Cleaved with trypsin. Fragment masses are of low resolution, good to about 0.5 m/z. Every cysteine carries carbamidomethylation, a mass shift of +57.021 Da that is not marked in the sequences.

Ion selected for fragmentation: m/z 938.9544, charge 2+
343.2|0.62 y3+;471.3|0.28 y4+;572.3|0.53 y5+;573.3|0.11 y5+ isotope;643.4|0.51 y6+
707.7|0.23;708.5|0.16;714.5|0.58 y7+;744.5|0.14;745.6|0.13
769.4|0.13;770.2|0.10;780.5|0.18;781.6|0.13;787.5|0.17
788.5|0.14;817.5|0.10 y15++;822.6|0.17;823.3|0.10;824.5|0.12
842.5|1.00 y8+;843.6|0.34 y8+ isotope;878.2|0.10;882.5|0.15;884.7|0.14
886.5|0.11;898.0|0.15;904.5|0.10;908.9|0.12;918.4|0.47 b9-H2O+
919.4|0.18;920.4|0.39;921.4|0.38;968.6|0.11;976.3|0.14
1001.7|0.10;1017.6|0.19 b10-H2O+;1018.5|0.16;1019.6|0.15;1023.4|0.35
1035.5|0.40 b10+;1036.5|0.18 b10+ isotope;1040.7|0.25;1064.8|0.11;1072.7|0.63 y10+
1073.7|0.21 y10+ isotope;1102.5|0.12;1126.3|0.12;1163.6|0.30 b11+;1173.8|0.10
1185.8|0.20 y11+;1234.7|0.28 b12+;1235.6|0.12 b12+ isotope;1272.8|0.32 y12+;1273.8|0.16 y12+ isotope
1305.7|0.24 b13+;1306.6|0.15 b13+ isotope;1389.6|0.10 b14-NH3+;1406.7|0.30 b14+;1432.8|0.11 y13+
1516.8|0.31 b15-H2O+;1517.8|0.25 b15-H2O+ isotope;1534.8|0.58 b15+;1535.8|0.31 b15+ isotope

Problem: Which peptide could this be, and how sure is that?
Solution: SGVNSCSLMVQAATQPAR
P(correct): 99%